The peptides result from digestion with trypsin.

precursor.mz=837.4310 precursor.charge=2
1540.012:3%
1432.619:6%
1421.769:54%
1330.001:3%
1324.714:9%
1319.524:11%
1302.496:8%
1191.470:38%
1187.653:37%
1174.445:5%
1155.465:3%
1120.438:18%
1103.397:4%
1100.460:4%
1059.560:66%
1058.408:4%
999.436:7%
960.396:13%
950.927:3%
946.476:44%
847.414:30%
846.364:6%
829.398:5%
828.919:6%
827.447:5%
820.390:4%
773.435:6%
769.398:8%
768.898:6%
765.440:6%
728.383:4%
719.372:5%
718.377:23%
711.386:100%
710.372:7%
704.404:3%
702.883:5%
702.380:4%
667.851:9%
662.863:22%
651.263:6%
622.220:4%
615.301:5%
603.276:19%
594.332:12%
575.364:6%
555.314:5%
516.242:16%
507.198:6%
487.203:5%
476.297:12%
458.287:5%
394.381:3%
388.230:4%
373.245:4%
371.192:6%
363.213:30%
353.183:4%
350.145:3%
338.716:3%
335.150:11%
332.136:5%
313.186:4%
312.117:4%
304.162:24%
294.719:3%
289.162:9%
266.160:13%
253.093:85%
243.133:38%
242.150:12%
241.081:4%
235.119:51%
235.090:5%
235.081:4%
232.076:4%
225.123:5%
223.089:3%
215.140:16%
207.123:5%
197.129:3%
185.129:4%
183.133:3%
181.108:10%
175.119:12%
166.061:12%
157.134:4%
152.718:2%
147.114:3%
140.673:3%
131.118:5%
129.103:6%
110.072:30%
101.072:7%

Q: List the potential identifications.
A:
1. HDPHKLVEGC[Carbamidomethyl]LVGGR - 0.99

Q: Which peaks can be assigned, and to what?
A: 711.386 = y13++, 253.093 = b2, 1059.560 = y10, 1421.769 = y13, 235.119 = int(PH), 946.476 = y9, 1187.653 = y11, 847.414 = y8, 363.213 = int(PHK), 110.072 = immonium H, 662.863 = y12++, 266.160 = int(HK), 476.297 = int(PHKL), 175.119 = y1, 594.332 = y11++, 289.162 = y3, 1324.714 = y12, 769.398 = y14++ M+1, 710.372 = b6-H2O, 828.919 = precursor-NH3++, 768.898 = y14++, 575.364 = int(PHKLV), 332.136 = b3-H2O, 827.447 = b7, 702.883 = y13-H2O++ M+1, 487.203 = b4, 207.123 = int(PH-CO), 615.301 = b5, 829.398 = y8-H2O, 728.383 = b6, 235.081 = b2-H2O, 388.230 = y4, 702.380 = y13-H2O++, 704.404 = int(PHKLVE), 350.145 = b3
Likely interfering peptide: IELQAC[Carbamidomethyl]NQDSPDER (2+, m/z 837.87): 243.133 = b2, 304.162 = y2, 516.242 = y4, 555.314 = b5, 603.276 = y5, 846.364 = y7, 960.396 = y8, 1120.438 = y9, 1191.470 = y10, 1319.524 = y11, 1432.619 = y12